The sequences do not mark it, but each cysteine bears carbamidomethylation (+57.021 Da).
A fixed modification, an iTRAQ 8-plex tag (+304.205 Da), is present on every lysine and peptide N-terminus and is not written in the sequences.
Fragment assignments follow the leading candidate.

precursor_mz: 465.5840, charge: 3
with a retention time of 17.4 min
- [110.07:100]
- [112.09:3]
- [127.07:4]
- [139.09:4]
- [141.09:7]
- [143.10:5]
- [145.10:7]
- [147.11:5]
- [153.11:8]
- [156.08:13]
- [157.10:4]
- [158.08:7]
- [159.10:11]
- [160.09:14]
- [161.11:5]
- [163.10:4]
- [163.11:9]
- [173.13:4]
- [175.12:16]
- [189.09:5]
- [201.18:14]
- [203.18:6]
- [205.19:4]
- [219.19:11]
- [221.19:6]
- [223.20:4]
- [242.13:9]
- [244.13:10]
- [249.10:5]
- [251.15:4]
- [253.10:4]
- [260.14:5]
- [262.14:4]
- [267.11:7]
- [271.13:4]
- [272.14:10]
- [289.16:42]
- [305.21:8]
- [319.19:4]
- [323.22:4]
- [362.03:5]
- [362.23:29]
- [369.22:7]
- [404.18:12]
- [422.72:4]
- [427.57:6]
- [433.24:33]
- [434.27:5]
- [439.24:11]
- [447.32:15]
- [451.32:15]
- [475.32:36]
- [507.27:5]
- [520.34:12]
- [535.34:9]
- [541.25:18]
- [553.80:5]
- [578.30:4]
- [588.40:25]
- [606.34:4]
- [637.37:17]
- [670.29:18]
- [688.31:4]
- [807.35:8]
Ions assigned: 110.07 -> immonium H, 289.16 -> y2, 475.32 -> b2, 362.23 -> b1, 588.40 -> b3, 541.25 -> y4, 670.29 -> y5, 175.12 -> y1, 447.32 -> a2, 404.18 -> y3, 272.14 -> y2-NH3, 807.35 -> y6, 267.11 -> HE internal, 249.10 -> HE-H2O internal, 553.80 -> b7^2+, 253.10 -> HD internal, 251.15 -> LH internal, 271.13 -> y4^2+, 112.09 -> immonium R-NH3
Suggested sequence: GILHEHDNR
Certainty: very strong, 99%
Elemental formula: C52[13C]7H95N20[15N]O18 | Matched intensity: 51% | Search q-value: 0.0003 | Organism: Penaeus vannamei | Observed mass: 1393.730 Da

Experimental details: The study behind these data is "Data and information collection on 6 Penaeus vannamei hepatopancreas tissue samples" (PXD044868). Taxon: Penaeus vannamei. Experimental condition: material: hepatopancreas; treatment: white spot syndrome virus infection; time: 12 h post infection. Digested with trypsin. The instrument was Q Exactive HF.